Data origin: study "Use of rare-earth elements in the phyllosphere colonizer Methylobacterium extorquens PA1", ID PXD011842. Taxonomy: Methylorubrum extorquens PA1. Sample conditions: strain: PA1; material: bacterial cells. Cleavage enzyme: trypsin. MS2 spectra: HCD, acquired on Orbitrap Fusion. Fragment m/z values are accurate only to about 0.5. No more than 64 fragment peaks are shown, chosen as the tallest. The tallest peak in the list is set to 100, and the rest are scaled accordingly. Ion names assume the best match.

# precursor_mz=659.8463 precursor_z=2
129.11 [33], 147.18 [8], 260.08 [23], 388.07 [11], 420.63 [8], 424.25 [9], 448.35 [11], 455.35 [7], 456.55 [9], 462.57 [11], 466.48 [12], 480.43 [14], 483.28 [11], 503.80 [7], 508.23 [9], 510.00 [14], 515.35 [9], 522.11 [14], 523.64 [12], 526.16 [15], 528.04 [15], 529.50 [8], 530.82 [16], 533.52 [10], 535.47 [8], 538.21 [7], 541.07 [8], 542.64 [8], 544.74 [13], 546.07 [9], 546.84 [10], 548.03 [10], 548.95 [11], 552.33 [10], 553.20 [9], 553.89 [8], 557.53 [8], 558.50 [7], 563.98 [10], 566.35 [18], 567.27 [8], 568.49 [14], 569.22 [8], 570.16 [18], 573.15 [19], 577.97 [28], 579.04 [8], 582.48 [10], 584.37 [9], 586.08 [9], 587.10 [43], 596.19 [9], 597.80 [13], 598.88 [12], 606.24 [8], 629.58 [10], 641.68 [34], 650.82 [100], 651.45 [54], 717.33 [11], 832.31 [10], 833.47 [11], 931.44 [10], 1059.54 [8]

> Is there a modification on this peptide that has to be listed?
None.

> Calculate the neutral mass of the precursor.
1317.678 Da, calculated as (m/z − 1.00728) × 2.

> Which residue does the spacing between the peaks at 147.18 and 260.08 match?
The gap is 112.90, which matches leucine or isoleucine (L/I), residue mass 113.08.

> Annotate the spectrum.
147.18 (y1 +K); 260.08 (y2 +L); 388.07 (y3 +K); 717.33 (y6 +EAE); 832.31 (y7 +D); 931.44 (b9); 1059.54 (b10 +K); 587.10 (b11^2 +L); 129.11 (y1-H2O); 584.37 (b6-H2O); 650.82 (parent-H2O^2)

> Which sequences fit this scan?
1. EGATKDEAEKLK (0.99)

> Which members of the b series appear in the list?
b9, b10 and b11.